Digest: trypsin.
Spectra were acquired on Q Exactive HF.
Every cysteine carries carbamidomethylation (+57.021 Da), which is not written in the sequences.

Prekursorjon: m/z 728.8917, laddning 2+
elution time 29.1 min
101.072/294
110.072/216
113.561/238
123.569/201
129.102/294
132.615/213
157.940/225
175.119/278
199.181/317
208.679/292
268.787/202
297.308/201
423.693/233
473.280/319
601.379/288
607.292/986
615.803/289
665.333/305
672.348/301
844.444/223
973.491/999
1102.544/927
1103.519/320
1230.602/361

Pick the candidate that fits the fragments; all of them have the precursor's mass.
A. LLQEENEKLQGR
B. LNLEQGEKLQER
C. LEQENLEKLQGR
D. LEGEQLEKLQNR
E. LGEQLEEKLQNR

Answer: A, LLQEENEKLQGR. Matching the b and y ions to the spectrum gives 8 for A, 2 for B, 4 for C, 2 for D and 2 for E.

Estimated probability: 99%
Peak labels:
ion	m/z
imm(Q)	101.07
y1	175.12
a2	199.18
y4	473.28
y5	601.38
y10-17^2	607.29
y10^2	615.80
y11^2	672.35
y8	973.49
y9	1102.54
y10	1230.60